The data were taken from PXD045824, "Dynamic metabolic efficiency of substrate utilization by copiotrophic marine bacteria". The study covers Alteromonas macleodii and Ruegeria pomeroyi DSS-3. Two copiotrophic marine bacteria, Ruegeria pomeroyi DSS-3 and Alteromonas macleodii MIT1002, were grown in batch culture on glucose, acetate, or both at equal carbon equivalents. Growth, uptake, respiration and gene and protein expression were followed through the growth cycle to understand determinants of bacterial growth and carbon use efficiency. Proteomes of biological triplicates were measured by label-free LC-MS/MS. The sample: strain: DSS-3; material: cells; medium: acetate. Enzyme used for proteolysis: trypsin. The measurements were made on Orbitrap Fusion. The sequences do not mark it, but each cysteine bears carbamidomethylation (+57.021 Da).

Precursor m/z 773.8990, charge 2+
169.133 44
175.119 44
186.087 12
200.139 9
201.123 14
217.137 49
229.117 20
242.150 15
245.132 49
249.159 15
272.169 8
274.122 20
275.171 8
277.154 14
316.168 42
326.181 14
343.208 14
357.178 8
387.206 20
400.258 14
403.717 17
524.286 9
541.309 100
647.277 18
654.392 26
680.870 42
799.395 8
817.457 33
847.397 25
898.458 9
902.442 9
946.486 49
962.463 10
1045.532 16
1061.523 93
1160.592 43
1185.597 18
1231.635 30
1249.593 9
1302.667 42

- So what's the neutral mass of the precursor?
  Multiplying (m/z − 1.00728) by 2 gives a neutral mass of 1545.783 Da.

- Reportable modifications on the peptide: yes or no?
  No modification to report.

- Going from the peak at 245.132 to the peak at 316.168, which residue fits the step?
  The gap comes to 71.036. The residue that fits is alanine (A), residue mass 71.037.

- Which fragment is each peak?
  175.12	y1 +R
343.21	y3 +PA
541.31	y5 +PT
654.39	y6 +I
817.46	y7 +Y
1061.52	y9 +DE
1160.59	y10 +V
1231.64	y11 +A
1302.67	y12 +A
245.13	b2 +LM
316.17	b3 +A
387.21	b4 +A
326.18	y3-NH3
524.29	y5-NH3
217.14	a2
242.15	AAV internal
249.16	YI-CO internal
274.12	MAA internal
277.15	YI internal
357.18	AAVD internal

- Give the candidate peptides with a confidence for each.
  1. LMAAVDEYIPTPAR (prob. 99%)